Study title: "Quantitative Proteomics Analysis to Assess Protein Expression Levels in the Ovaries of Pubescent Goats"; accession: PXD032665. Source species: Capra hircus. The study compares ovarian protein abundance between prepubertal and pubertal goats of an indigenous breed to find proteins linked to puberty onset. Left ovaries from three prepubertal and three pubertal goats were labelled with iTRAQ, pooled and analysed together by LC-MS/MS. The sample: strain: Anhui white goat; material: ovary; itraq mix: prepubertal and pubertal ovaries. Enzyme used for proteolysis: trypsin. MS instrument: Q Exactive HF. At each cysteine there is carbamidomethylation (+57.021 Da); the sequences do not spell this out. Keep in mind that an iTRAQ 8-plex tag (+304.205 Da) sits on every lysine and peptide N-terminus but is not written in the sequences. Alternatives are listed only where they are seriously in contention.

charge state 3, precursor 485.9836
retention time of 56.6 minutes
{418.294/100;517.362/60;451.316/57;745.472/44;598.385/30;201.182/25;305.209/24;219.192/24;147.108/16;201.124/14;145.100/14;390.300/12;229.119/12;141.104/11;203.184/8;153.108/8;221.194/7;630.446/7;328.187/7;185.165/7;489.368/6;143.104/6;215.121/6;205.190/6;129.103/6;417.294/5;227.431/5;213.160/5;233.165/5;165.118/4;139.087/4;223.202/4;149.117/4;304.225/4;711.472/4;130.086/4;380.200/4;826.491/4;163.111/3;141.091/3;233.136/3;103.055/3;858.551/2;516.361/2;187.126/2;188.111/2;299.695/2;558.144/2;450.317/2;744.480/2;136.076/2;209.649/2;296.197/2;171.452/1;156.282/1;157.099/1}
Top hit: IVIDLFK (prob. 0.99)
Modified residues: only the fixed ones
Formula: C56[13C]14H118N14[15N]2O16
Calculated monoisotopic mass: 1454.9322 Da
Share of listed intensity explained: 65%
Cleavages seen: 6 of 6
Protein match: Serpin family D member 1 (SERPIND1, A0A452ES52)
Residues: 475-481
Taxon: Capra hircus
Peak identities: 185.165 int. VI-CO; 201.124 int. ID-CO; 213.160 int. VI; 229.119 int. ID; 299.695 y2++; 305.209 intact tag; 328.187 int. VID; 390.300 a1; 418.294 b1; 451.316 y1; 489.368 a2; 517.362 b2; 598.385 y2; 630.446 b3; 711.472 y3; 745.472 b4; 826.491 y4; 858.551 b5